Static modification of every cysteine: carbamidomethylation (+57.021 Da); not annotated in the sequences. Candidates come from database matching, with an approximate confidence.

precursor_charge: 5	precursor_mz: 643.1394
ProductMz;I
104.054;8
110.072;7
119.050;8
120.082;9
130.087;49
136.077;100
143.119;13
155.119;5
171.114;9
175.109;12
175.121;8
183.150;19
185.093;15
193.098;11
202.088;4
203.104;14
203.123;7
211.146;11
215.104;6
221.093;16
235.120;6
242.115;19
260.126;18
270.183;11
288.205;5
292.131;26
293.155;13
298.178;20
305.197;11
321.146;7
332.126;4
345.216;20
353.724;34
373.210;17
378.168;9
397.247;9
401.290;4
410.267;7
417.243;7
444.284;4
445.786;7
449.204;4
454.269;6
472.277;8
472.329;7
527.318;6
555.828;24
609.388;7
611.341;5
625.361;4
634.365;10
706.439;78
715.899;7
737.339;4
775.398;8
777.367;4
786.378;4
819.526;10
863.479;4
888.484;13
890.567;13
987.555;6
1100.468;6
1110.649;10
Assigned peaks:
m/z 175.121: y1 +R
m/z 288.205: y2 +L
m/z 401.290: y3 +I
m/z 472.329: y4 +A
m/z 609.388: y5 +H
m/z 305.197: y5^2+
m/z 706.439: y6 +P
m/z 353.724: y6^2+
m/z 819.526: y7 +L
m/z 410.267: y7^2+
m/z 890.567: y8 +A
m/z 445.786: y8^2+
m/z 527.318: y9^2+ +Y
m/z 1110.649: y10 +G
m/z 555.828: y10^2+
m/z 203.104: b2 +TT
m/z 260.126: b3 +G
m/z 373.210: b4 +I
m/z 472.277: b5 +V
m/z 611.341: y11-H2O^2+
m/z 185.093: b2-H2O
m/z 242.115: b3-H2O
m/z 454.269: b5-H2O
m/z 175.109: a2
m/z 345.216: a4
m/z 444.284: a5
m/z 143.119: int GI-CO
m/z 171.114: int GI
m/z 183.150: int PI-CO
m/z 193.098: int GY-CO
m/z 211.146: int PI
m/z 221.093: int GY
m/z 235.120: int PH
m/z 270.183: int GIV
m/z 292.131: int GYA
m/z 104.054: M immonium
m/z 110.072: H immonium
m/z 136.077: Y immonium
Matches:
* TTGIVM(+15.99)DSGDGVTHIVPIYEGYALPHAILR | highly likely, 90%
Mods: oxidation on M6
Chemical formula: C144H227N37O44S
Theoretical neutral mass: 3210.6383 Da
Intensity explained: 72%
Bonds covered: 14 of 29
From protein: Beta-actin-like protein 2 (ACTBL2, Q562R1)
Residues: 149-178

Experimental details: Sample organism: Homo sapiens. Recorded for this sample: material: cell line; strain: IOSE397. Proteolysis: trypsin. Fragmented using HCD.